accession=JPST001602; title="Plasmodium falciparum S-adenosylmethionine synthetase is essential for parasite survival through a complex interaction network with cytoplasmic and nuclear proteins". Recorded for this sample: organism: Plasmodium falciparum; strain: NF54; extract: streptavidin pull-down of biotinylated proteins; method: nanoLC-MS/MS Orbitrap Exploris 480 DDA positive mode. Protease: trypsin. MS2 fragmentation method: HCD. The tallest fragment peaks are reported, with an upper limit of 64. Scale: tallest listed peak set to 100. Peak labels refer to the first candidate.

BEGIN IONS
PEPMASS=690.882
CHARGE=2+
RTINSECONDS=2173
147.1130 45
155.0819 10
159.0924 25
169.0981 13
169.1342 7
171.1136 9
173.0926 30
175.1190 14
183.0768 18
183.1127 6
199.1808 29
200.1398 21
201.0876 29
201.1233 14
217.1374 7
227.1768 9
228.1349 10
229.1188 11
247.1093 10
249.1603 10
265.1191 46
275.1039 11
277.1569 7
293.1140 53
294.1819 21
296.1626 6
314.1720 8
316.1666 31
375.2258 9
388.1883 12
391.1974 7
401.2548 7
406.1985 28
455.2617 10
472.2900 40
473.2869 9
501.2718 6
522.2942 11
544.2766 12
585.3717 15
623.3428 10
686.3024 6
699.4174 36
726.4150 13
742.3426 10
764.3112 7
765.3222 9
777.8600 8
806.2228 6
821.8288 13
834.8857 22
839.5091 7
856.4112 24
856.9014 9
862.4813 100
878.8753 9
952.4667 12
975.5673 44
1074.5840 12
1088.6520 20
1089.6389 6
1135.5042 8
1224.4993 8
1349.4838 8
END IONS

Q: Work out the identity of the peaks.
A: y1+ +R = 175.1190, y4+ +PSL = 472.2900, y5+ +I = 585.3717, y6+ +N = 699.4174, y7+ +Y = 862.4813, y8+ +I = 975.5673, y9+ +L = 1088.6520, b2+ +EY = 293.1140, b3+ +L = 406.1985, y4-NH3+ = 455.2617, b2-H2O+ = 275.1039, b3-H2O+ = 388.1883, b4-H2O+ = 501.2718, a2+ = 265.1191, internal SL-H2O = 183.1127, internal LI-CO = 199.1808, internal NI-CO = 200.1398, internal SL = 201.1233, internal LI = 227.1768, internal NI = 228.1349, internal YL-CO = 249.1603, internal YL = 277.1569, internal IYN = 391.1974

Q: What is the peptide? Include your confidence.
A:
1. EYLIYNIPSLR: confident

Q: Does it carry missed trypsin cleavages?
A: None present.

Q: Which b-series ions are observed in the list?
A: b2 and b3.

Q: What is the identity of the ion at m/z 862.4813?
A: m/z 862.4813 represents y7+, namely the last 7 residues (YNIPSLR), charge 1+.

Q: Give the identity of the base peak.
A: It is y7+ at m/z 862.4813: the last 7 residues (YNIPSLR), charge 1+.